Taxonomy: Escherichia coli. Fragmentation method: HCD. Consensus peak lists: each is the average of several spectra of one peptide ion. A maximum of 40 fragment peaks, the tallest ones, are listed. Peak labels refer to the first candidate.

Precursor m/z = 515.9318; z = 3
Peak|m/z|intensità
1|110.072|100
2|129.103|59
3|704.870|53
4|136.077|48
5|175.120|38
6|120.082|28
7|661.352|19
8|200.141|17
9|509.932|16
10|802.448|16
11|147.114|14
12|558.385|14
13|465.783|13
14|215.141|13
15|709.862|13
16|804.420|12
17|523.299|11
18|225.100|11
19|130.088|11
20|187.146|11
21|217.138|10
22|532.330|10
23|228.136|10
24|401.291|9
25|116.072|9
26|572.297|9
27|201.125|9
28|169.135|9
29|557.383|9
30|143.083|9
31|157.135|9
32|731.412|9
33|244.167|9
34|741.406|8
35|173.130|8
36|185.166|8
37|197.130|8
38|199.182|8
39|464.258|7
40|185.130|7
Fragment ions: 175.120: y1 | 532.330: y4 | 465.783: y7(2+) | 523.299: y8(2+) | 661.352: y10(2+) | 704.870: y11(2+) | 225.100: b2 | 509.932: prec-18(3+) | 110.072: imm H | 120.082: imm F
What it could be: {"HSFEDRELPLFR": "99%"}
Chemical formula: C70H104N20O20
Calculated mass: 1544.7736 Da
Share of listed intensity explained: 43%
Bonds covered: 6 of 11
Protein match: RecBCD enzyme subunit RecC (recC, P07648)
Taxon: Escherichia coli